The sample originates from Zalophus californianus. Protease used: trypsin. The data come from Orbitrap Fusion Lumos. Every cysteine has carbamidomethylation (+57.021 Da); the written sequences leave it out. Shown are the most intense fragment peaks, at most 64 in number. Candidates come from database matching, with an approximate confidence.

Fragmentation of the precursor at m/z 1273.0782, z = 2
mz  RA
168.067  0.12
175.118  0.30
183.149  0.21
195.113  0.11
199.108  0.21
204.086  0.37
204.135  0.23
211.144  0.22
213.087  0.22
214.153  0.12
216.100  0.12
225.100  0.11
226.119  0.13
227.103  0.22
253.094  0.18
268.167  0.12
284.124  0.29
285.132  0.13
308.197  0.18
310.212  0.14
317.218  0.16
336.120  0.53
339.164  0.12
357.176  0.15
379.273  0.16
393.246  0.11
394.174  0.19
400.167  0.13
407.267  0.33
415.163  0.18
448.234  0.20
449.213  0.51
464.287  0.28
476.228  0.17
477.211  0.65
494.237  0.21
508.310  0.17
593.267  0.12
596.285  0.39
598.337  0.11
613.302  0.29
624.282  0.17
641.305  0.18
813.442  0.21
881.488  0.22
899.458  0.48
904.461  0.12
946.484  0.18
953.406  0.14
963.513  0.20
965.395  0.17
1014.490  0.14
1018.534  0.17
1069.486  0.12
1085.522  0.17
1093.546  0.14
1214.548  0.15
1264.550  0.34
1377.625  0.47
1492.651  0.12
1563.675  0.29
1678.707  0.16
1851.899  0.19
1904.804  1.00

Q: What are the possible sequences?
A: QIDHFPEDADYEADTAEYFLR
Est. probability: 0.90

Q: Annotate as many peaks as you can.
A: y1 = 175.12 | a2 = 214.15 | b3-18 = 339.16 | b3 = 357.18 | b4-18 = 476.23 | b4-17 = 477.21 | b4 = 494.24 | y4 = 598.34 | a5 = 613.30 | b5-17 = 624.28 | b5 = 641.31 | y7 = 899.46 | b8-17 = 965.40 | y8 = 1014.49 | y9 = 1085.52 | y10 = 1214.55 | precursor-17^2 = 1264.55 | y11 = 1377.63 | y12 = 1492.65 | y13 = 1563.68 | y14 = 1678.71 | y16 = 1904.80

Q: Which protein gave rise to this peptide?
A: Voltage-dependent calcium channel gamma-2 subunit (CACNG2, A0A6J2D5C7), residues 79 to 99.